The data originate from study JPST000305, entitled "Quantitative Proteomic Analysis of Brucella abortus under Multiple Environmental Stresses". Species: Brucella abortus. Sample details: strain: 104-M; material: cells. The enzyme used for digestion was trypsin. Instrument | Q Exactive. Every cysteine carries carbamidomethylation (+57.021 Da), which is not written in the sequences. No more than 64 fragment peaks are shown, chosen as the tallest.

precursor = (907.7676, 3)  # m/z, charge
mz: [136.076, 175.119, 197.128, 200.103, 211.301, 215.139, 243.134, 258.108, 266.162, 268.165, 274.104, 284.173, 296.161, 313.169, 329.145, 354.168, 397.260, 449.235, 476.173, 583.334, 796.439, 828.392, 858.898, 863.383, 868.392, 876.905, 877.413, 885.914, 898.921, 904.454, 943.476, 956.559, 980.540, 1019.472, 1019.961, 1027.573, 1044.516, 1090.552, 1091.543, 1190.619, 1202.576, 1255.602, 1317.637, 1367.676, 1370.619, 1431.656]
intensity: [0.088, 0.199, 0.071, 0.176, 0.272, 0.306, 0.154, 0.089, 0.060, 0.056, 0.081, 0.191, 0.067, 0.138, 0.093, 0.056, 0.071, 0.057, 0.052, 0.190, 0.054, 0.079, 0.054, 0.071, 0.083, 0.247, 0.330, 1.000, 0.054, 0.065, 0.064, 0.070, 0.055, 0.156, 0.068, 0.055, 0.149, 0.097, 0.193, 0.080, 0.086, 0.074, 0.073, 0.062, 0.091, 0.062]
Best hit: ELAQELGYTGDINDSATM[Oxidation]NVWLHK [99%]
PTMs: oxidation on M18
Monoisotopic mass: 2720.2752 Da
Error: +2.1 ppm
Share of listed intensity explained: 35%
Bonds covered: 13 of 23
Species: Brucella abortus
Order not fixed by the main ion series: E1-L2, A3-L6, G7-Y8, G10-I12, S15-A16, N19-V20, H23-K24
Ions assigned: 215.14: a2+, 284.17: y2+, 583.33: y4+, 1019.47: y18++, 243.13: b2+, 1044.52: y8+, 329.15: int(AQE), 136.08: imm Y, 1202.58: y10+, 274.10: int(TGD), 1317.64: y11+, 397.26: y3+, 296.16: b3-H2O+, 904.45: b8+, 943.48: y7+, 1431.66: y12+, 266.16: y2-H2O+, 858.90: y15++, 796.44: y6+